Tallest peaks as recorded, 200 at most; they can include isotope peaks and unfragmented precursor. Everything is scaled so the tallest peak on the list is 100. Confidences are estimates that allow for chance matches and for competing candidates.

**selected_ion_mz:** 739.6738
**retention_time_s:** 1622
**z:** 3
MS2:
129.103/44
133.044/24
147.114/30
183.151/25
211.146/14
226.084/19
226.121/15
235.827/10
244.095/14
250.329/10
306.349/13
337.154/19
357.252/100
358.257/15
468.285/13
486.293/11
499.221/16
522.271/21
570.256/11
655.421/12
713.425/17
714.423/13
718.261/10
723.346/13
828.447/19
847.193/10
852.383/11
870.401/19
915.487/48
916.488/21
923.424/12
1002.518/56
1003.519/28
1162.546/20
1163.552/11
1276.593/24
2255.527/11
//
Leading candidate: ENKPASNEANC[Carbamidomethyl]SSDNLEPIK
Posterior probability: 0.99
Modifications: carbamidomethylation on C11; Chemical formula: C89H145N27O37S; Calculated monoisotopic mass: 2216.0015 Da; Bond coverage: 12 of 19
Peak assignments:
* 129.103 = y1-18
* 133.044 = Imm-C(cam)
* 147.114 = y1
* 183.151 = internal-PI-28
* 211.146 = internal-PI
* 226.084 = b2-18
* 226.121 = b4-18^2
* 244.095 = b2
* 357.252 = y3
* 358.257 = y3 isotope
* 468.285 = y4-18
* 486.293 = y4
* 499.221 = internal-PASNE
* 522.271 = b5-18
* 570.256 = internal-PASNEA
* 713.425 = y6
* 714.423 = y6 isotope
* 723.346 = b7-18
* 828.447 = y7
* 852.383 = b8-18
* 870.401 = b8
* 915.487 = y8
* 916.488 = y8 isotope
* 923.424 = y17^2
* 1002.518 = y9
* 1003.519 = y9 isotope
* 1162.546 = y10
* 1163.552 = y10 isotope
* 1276.593 = y11

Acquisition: Organism(s): Trichoplusia ni. Sample conditions: strain: High Five cells; material: purified recombinant human UBR4/KCMF1/CALM1 complex with copurified insect proteins; extract: HisTrap affinity and size-exclusion purification. The digesting enzyme was trypsin. Measured on Orbitrap Exploris 480 (HCD).